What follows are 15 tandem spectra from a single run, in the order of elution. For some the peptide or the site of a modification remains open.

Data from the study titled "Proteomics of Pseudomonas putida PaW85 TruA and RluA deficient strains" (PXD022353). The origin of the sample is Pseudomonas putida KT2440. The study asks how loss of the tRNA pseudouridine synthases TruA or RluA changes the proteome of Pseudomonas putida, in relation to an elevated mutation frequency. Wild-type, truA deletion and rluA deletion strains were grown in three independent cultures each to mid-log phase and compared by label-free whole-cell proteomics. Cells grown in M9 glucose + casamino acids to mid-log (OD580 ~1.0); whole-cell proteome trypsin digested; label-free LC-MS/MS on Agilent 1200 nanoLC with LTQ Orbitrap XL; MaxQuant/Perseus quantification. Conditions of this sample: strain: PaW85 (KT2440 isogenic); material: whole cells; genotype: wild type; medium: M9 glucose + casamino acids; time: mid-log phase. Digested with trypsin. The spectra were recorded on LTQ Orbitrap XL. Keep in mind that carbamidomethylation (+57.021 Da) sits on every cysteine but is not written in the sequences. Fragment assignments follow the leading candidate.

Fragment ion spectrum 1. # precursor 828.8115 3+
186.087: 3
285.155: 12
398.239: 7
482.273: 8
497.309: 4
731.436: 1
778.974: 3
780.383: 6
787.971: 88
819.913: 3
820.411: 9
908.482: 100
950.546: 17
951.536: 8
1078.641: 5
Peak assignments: nothing assigned
Top candidate: none found

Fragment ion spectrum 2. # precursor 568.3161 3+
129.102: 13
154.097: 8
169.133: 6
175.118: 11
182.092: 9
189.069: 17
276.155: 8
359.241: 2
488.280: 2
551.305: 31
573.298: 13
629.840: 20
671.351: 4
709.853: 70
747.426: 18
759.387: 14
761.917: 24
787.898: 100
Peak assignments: 175.118 = y1
Top candidate: KSM(ox)IGLTLERPVGER via the M+1 peak
Match probability: 55%
Could also be: KSM(ox)IGLTLDRPVAER via the M+1 peak (confidence 5%)
The fragments do not clearly separate these candidates.

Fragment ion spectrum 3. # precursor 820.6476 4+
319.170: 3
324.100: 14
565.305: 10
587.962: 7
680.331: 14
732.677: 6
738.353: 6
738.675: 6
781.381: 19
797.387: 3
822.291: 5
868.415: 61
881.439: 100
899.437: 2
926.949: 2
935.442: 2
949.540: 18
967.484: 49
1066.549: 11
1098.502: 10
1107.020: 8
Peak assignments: 319.170 = y3; 565.305 = y5; 680.331 = y6; 738.353 = b19+++; 781.381 = y7; 868.415 = y8; 899.437 = b15++; 967.484 = y9; 1066.549 = y10; 1098.502 = b19-NH3++; 1107.020 = b19++
Top candidate: QTAM(ox)HSELHKQIDYVASQEVVSTDFVGSR via the M+1 peak
Match probability: 70%
Could also be: QTAMHSELHKQIDYVSSQEVVSTDFVGSR via the M+1 peak (confidence 15%)
The fragments do not clearly separate these candidates.

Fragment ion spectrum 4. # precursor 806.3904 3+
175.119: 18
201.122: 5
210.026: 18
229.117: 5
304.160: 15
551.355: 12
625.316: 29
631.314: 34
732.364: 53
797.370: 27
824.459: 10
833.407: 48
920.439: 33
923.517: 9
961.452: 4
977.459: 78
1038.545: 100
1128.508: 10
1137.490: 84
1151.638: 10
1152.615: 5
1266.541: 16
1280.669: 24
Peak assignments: 175.119 = y1; 201.122 = int. TV; 229.117 = int. DL; 304.160 = y2; 551.355 = b5; 631.314 = y5; 732.364 = y6; 797.370 = y14++; 824.459 = b8; 833.407 = y7; 920.439 = y8; 923.517 = b9; 977.459 = y9; 1038.545 = b10; 1137.490 = y10; 1151.638 = b11; 1266.541 = y11; 1280.669 = b12
Top candidate: IPLVQN(deam)GTVDLECGSTTNNVER
Match probability: 90%

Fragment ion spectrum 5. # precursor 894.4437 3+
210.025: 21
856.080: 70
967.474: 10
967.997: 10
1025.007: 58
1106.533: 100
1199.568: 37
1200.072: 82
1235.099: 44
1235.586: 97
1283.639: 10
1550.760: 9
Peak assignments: 856.080 = y22+++; 967.474 = y17++; 1025.007 = y18++; 1106.533 = y19++; 1199.568 = y20++; 1200.072 = y20++ isotope; 1235.099 = y21++; 1283.639 = y22++
Top candidate: IPAWYDEAGQVYVGRNEEEVRAK via the M+2 peak
Match probability: 90%

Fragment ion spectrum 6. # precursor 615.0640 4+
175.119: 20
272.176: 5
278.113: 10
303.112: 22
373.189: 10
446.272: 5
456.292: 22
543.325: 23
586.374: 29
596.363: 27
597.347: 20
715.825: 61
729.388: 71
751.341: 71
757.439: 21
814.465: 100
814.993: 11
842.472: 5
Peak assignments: 175.119 = y1; 456.292 = y4; 543.325 = y5; 715.825 = b13++; 729.388 = y7; 751.341 = b14++; 842.472 = y8
Top candidate: LSALHHDHAEGFDALLGESPAIR via the M+1 peak
Match probability: 90%

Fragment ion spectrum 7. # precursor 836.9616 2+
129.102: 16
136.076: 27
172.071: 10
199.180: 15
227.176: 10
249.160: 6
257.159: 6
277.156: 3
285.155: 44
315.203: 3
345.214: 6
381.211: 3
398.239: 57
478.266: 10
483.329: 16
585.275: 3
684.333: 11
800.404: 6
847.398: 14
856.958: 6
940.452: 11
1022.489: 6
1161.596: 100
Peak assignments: 129.102 = y1-H2O; 136.076 = imm. Y; 172.071 = int. NG; 199.180 = a2; 227.176 = b2; 285.155 = int. ING; 315.203 = y3; 381.211 = b4-NH3; 398.239 = b4; 478.266 = y4; 1161.596 = y11
Top candidate: LINGIPAGEMVVYPAK via the M+1 peak
Match probability: 90%

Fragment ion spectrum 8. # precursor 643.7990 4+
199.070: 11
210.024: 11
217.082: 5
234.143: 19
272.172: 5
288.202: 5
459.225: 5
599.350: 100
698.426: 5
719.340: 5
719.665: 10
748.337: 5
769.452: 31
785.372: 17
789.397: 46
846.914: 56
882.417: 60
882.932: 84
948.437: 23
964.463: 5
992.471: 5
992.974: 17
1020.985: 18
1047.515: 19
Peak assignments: 199.070 = b2-H2O; 217.082 = b2; 234.143 = y2; 719.340 = y19+++; 748.337 = b15++; 789.397 = y13++; 846.914 = y14++; 882.417 = y15++; 992.471 = y17++; 1020.985 = y18++
Top candidate: ESISN(deam)GGYADGSLDKFYTRFESK
Match probability: 90%

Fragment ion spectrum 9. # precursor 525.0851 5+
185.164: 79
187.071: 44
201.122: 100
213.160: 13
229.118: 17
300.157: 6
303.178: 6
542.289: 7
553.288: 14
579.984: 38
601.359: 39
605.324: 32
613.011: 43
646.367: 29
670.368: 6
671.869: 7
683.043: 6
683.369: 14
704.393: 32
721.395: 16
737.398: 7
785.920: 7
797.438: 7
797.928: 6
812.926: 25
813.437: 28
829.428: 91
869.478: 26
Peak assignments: 185.164 = int. VL-CO; 187.071 = b2; 201.122 = y2-NH3; 213.160 = int. VL; 229.118 = int. LD; 300.157 = b3; 542.289 = y16+++; 579.984 = y17+++; 601.359 = y7; 613.011 = y18+++; 670.368 = y13++; 812.926 = y16++; 813.437 = b16++; 869.478 = y17++
Top candidate: GELGEAQVVLDAVKTDEHKAALAGAK via the M+1 peak
Match probability: 90%

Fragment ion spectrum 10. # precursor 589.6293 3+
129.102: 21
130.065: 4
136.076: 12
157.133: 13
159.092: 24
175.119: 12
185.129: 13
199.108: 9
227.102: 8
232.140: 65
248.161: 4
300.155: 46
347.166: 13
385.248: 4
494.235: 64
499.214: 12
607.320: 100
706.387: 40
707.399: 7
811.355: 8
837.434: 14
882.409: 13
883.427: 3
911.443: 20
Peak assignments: 157.133 = a2; 175.119 = y1; 185.129 = b2; 199.108 = int. PE-CO; 227.102 = int. PE; 232.140 = y2; 300.155 = b3; 347.166 = y3; 494.235 = y4; 499.214 = int. PESGQ; 607.320 = y5; 706.387 = y6; 911.443 = b9
Top candidate: LADLPESGQM(ox)VLFDGR via the M+3 peak
Match probability: 98%

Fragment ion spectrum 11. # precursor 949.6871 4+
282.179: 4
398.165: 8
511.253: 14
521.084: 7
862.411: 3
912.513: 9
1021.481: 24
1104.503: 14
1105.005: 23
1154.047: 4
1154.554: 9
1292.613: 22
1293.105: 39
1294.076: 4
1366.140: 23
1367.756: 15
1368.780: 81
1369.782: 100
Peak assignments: 282.179 = b3-H2O; 862.411 = y23+++; 1021.481 = y9; 1105.005 = y19++; 1154.554 = y20++; 1293.105 = y23++
Top candidate: VTVNSDDPAYFGGYVTENFHALHTHLGMTEDQ(deam)AR via the M+2 peak
Match probability: 20%
Could also be: VTVN(deam)SDDPAYFGGYVTENFHALHTHLGMTEDQAR via the M+2 peak (confidence 15%); VTVNSDDPAYFGGYVTENFHALHTHLGMTEDQAR via the M+3 peak (confidence 10%); VTVNSDDPAYFGGYVTEN(deam)FHALHTHLGMTEDQAR via the M+2 peak (confidence 10%)
The 1 Da shift has two readings: isotope or deamidation.

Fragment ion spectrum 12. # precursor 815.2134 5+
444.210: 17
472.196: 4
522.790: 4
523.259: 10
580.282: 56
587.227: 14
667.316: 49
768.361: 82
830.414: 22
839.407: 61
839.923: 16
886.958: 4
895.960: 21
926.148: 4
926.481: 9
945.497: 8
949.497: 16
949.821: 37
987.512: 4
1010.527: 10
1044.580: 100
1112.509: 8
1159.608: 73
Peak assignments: 523.259 = y5; 580.282 = y6; 667.316 = y7; 768.361 = y8; 830.414 = b16-H2O++; 839.407 = y9; 886.958 = b17-H2O++; 895.960 = b17++; 945.497 = b18++; 949.497 = b27+++; 987.512 = b19-NH3++; 1112.509 = y11
Top candidate: TVVDGIAHIHASFNNTIVTITDRQGNALSWATSGGSGFR via the M+1 peak
Match probability: 50%
Could also be: TVVDGIAHIHASFNNTIVTITDRQGN(deam)ALSWATSGGSGFR (confidence 5%)
The 1 Da shift has two readings: isotope or deamidation.

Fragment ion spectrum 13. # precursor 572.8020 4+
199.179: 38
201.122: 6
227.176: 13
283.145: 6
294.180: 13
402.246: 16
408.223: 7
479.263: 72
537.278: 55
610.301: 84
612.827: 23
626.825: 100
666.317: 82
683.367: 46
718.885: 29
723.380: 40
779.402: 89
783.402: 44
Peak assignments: 199.179 = a2; 227.176 = b2; 294.180 = y2; 408.223 = y3; 479.263 = y4; 610.301 = y5; 626.825 = b12++; 683.367 = b13++; 718.885 = b14++; 723.380 = y6; 783.402 = b15++
Top candidate: LLFDLHGRN(deam)GGAIAELMANFK
Match probability: 80%

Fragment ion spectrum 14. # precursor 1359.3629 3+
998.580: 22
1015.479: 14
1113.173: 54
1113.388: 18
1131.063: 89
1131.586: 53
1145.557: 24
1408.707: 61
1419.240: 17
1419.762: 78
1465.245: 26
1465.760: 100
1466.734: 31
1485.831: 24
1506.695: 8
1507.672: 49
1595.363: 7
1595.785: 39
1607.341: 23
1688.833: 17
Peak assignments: 998.580 = y10; 1145.557 = b12; 1408.707 = y26++; 1465.245 = y27++; 1485.831 = y14
Top candidate: VSTASSAEEGLILAQQDLPDYATLDLKMDGDSGLVLLPK via the M+2 peak
Match probability: 55%

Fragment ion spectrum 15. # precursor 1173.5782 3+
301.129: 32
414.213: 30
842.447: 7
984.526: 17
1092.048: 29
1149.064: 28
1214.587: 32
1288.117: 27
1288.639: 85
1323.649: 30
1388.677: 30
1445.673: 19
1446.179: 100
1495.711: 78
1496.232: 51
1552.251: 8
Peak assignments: 301.129 = b3; 414.213 = b4; 842.447 = y15++; 1149.064 = y21++; 1214.587 = y22++; 1288.117 = y23++; 1323.649 = y24++; 1445.673 = y26++; 1446.179 = y26++ isotope
Top candidate: GGWLLVDEAFMDNTPADSVVDCAERPGLIVLR via the M+3 peak
Match probability: 50%
Could also be: GGWLLVDEAFMDN(deam)TPADSVVDCAERPGLIVLR via the M+2 peak (confidence 5%)
The 1 Da shift has two readings: isotope or deamidation.